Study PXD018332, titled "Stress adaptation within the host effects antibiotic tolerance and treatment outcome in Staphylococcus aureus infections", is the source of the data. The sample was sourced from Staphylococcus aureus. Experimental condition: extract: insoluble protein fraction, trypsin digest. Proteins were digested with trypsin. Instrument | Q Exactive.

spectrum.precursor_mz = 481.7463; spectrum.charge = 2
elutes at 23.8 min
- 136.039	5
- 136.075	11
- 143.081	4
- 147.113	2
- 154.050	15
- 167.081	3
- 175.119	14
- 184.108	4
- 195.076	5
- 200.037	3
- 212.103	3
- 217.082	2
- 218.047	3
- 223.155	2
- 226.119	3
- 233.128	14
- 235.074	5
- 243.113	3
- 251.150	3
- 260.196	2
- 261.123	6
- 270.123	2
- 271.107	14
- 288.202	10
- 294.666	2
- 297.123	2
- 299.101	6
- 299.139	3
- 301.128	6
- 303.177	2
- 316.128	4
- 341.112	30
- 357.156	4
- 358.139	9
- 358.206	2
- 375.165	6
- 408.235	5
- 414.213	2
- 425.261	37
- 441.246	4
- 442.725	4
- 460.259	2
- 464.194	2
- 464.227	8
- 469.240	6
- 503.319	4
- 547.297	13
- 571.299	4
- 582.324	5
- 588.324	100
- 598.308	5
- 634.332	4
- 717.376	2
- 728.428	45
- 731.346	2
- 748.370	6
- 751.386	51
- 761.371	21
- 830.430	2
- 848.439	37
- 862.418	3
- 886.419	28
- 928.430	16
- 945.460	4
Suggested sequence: NPYYHLR
Est. probability: 0.99
Calculated monoisotopic mass: 961.4770 Da
Precursor mass error: +1.1 ppm
Bonds covered: 6 of 6
Organism: Staphylococcus aureus
Observed mass: 961.478 Da
Residues the ladder does not order: none
Peak identities:
175.12,y1
288.20,y2
425.26,y3
588.32,y4
294.67,y4^2+
751.39,y5
848.44,y6
212.10,b2
375.17,b3
408.24,y3-17
571.30,y4-17
195.08,b2-17
357.16,b3-18
358.14,b3-17
184.11,a2
223.16,internal HL-28
233.13,internal PY-28
251.15,internal HL
261.12,internal PY
301.13,internal YH
414.21,internal YHL
464.19,internal YYH
136.08,Imm-Y